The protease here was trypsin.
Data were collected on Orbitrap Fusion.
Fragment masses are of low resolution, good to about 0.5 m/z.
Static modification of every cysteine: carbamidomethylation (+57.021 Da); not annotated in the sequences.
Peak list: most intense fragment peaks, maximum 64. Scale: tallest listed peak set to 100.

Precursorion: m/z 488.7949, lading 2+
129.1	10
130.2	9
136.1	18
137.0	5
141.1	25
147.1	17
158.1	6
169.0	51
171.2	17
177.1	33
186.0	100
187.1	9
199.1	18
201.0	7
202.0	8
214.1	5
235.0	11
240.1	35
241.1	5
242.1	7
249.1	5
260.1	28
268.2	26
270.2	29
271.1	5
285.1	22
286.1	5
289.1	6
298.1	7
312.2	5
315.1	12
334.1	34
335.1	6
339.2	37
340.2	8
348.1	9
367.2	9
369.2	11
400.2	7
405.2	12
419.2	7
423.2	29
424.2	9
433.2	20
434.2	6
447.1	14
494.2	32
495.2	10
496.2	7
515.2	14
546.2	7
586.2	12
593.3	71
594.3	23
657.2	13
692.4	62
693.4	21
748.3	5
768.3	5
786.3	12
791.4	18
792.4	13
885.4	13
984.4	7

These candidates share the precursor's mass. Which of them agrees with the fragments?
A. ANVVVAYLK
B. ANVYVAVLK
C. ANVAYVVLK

It is A, ANVVVAYLK. The b and y ions that match come to 9 for A, 6 for B and 6 for C.

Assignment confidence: 0.99
Interpreted peaks: y1-H2O 129.1, imm(Y) 136.1, y1 147.1, a2 158.1, b2-NH3 169.0, b2 186.0, y2-H2O 242.1, y2 260.1, b3-NH3 268.2, b3 285.1, b4-NH3 367.2, y3-H2O 405.2, y3 423.2, y3 isotope 424.2, y4 494.2, y4 isotope 495.2, y5 593.3, y5 isotope 594.3, y6 692.4, y6 isotope 693.4, y7 791.4